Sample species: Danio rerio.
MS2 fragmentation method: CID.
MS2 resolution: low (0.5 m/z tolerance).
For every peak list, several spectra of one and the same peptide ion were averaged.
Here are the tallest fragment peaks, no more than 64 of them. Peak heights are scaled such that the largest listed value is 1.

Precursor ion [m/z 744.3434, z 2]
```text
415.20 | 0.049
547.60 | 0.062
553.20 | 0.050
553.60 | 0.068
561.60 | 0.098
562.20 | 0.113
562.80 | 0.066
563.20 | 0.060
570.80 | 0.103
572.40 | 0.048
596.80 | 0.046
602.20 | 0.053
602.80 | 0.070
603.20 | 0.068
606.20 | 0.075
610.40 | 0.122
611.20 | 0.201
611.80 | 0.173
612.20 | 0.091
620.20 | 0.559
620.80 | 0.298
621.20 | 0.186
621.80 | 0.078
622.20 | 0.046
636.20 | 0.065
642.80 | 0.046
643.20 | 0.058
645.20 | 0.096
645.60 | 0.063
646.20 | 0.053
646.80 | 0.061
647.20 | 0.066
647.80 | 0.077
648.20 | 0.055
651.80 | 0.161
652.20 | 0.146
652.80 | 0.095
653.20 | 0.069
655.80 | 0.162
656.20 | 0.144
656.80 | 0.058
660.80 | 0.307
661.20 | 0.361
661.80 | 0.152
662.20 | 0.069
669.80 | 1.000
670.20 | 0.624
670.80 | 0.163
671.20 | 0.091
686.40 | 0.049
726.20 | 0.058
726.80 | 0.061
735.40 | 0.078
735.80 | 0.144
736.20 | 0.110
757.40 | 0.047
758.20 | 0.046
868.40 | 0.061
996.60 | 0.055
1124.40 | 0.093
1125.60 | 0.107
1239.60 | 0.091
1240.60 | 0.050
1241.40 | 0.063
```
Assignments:
  415.20 b4+
  620.20 y5+
  645.20 y11++
  669.80 b12++
  735.40 parent-H2O++
  757.40 y6+
  996.60 b9+
  1124.40 b10+
  1239.60 b11+
  1240.60 b11+ 13C
Assignment: VVSESTQHQQDVM (0.99)
Elemental formula: C60H98N18O24S
Theoretical neutral mass: 1486.6722 Da
Share of listed intensity explained: 26%
Residues whose order the peaks leave open: S3-E4, S5-Q7